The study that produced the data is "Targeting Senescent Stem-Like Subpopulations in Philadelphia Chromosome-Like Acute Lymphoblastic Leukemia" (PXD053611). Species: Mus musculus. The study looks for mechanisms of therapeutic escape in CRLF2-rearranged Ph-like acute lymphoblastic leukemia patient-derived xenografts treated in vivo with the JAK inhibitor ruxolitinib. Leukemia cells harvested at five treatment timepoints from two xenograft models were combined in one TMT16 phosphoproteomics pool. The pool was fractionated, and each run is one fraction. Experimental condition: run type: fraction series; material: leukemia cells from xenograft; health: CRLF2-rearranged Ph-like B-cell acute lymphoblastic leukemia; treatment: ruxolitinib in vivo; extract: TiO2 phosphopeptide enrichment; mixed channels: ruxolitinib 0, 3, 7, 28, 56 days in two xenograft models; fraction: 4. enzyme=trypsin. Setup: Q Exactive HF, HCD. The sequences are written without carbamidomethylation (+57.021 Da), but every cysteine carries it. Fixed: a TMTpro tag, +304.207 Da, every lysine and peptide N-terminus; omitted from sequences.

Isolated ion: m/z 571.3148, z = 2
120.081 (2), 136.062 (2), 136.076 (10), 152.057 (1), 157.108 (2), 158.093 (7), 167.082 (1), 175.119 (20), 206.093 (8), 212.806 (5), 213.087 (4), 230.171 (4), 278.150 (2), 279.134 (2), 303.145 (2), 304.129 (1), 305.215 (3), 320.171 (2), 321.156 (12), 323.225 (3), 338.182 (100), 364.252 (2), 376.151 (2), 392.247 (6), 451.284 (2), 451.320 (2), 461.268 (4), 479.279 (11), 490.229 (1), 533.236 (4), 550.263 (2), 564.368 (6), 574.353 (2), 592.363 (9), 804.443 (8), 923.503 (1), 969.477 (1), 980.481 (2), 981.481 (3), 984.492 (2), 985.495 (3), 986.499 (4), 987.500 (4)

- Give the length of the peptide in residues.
  7 residues long.

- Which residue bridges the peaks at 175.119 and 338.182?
  gap=163.063; residue=tyrosine (Y); residue mass=163.063

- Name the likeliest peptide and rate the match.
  {"SSLPDYR": 0.98}

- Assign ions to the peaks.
  338.182  y2
175.119  y1
321.156  y2-NH3
479.279  b2
136.076  immonium Y
592.363  b3
804.443  b5
158.093  y1-NH3
564.368  a3
392.247  b1
533.236  y4-NH3
213.087  int PD
461.268  b2-H2O
305.215  intact tag
550.263  y4
574.353  b3-H2O
320.171  y2-H2O
376.151  int PDY
364.252  a1
157.108  y1-H2O
451.284  a2

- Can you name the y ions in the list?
  y1, y2 and y4.

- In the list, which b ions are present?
  b1, b2, b3 and b5.